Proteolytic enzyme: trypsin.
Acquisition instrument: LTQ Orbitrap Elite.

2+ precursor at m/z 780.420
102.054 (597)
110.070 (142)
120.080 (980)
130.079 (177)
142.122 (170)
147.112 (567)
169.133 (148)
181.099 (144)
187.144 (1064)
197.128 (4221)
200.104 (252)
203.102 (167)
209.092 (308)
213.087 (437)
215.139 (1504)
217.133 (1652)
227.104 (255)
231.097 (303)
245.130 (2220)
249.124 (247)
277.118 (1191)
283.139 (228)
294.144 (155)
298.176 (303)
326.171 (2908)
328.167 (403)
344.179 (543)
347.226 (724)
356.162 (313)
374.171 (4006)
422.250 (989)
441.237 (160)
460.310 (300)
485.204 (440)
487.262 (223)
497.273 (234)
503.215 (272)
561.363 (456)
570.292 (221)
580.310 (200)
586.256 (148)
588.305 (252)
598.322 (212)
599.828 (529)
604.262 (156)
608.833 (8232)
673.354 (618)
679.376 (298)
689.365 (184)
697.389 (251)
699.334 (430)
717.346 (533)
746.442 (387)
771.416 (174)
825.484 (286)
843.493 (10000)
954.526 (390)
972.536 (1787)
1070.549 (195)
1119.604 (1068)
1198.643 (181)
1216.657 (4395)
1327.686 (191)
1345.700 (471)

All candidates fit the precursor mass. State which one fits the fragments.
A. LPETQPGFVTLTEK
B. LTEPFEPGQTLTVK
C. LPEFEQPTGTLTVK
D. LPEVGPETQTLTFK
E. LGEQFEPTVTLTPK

Chosen: B (LTEPFEPGQTLTVK).

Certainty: very high, 99%
Fragment assignments:
843.493 y8
608.833 y11 2+
1216.657 y11
197.128 b2-H2O
374.171 int(EPF)
326.171 b3-H2O
245.130 int(PF)
972.536 y9
217.133 int(PF-CO)
215.139 b2
277.118 int(FE)
1119.604 y10
187.144 a2
422.250 y8 2+
120.080 imm. F
347.226 y3
673.354 y12 2+
102.054 imm. E
147.112 y1
344.179 b3
717.346 b6
599.828 y11-H2O 2+
1345.700 y12
561.363 y5
213.087 int(TE-H2O)
699.334 b6-H2O
954.526 y9-H2O
746.442 y7
356.162 int(EPF-H2O)
209.092 int(EP-H2O)
231.097 int(TE)
460.310 y4
825.484 y8-H2O
503.215 int(EPFE)
227.104 int(EP)
588.305 b5
249.124 int(FE-CO)
497.273 int(PGQTL)
283.139 int(PGQ)
570.292 b5-H2O
598.322 int(PGQTLT)
1327.686 y12-H2O
1198.643 y11-H2O
771.416 precursor-H2O 2+
203.102 int(TE-CO)
441.237 b4